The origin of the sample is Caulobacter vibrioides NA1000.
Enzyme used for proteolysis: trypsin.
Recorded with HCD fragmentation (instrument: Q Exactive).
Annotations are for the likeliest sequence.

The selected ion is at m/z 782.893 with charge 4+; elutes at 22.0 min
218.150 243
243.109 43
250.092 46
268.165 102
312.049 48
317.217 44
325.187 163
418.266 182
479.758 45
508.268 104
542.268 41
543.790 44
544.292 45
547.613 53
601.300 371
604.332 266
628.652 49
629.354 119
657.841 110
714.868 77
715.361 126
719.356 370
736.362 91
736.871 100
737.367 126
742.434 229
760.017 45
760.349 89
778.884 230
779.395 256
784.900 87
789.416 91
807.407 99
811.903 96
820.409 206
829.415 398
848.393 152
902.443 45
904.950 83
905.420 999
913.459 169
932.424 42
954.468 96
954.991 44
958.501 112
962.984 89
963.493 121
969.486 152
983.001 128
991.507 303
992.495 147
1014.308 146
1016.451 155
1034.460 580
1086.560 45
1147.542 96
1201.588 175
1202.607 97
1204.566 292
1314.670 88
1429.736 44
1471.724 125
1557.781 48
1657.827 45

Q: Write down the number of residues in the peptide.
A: A total of 31 residues.

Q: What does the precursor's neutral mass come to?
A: The calculation (m/z − 1.00728) × 4 returns 3127.543 Da.

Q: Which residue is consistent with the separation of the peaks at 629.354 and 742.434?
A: A gap of 113.080 fits leucine or isoleucine (L/I), residue mass 113.084.

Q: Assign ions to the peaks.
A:
| m/z | ion |
|---|---|
| 218.150 | y_2 |
| 243.109 | internal NQ |
| 268.165 | internal PAV |
| 317.217 | y_3 |
| 325.187 | internal PAVG |
| 418.266 | y_4 |
| 479.758 | b_9++ |
| 508.268 | b_10++ |
| 543.790 | b_11++ |
| 544.292 | b_11++ isotope |
| 601.300 | b_12++ |
| 604.332 | y_6 |
| 629.354 | b_6 |
| 657.841 | b_13++ |
| 714.868 | b_14++ |
| 719.356 | y_7 |
| 736.362 | y_15++ |
| 736.871 | y_15++ isotope |
| 737.367 | y_15++ 2nd isotope |
| 742.434 | b_7 |
| 778.884 | b_15++ |
| 820.409 | b_16-H2O++ |
| 829.415 | b_16++ |
| 848.393 | y_8 |
| 904.950 | b_18-NH3++ |
| 905.420 | y_9 |
| 913.459 | b_18++ |
| 958.501 | b_9 |
| 962.984 | b_19++ |
| 963.493 | b_19++ isotope |
| 983.001 | b_20-NH3++ |
| 991.507 | b_20++ |
| 1016.451 | y_10-H2O |
| 1034.460 | y_10 |
| 1086.560 | b_11 |
| 1147.542 | y_11 |
| 1201.588 | b_12 |
| 1204.566 | y_12 |
| 1314.670 | b_13 |
| 1471.724 | y_15 |
| 1657.827 | b_16 |

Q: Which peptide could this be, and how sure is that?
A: ALHHGLITDGADLNQTPAVGIEGEDGETVAK
Estimated confidence: 99%
Alternatives: none

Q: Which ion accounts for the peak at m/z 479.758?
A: m/z 479.758: b_9++, the first 9 residues (ALHHGLITD), charge 2+.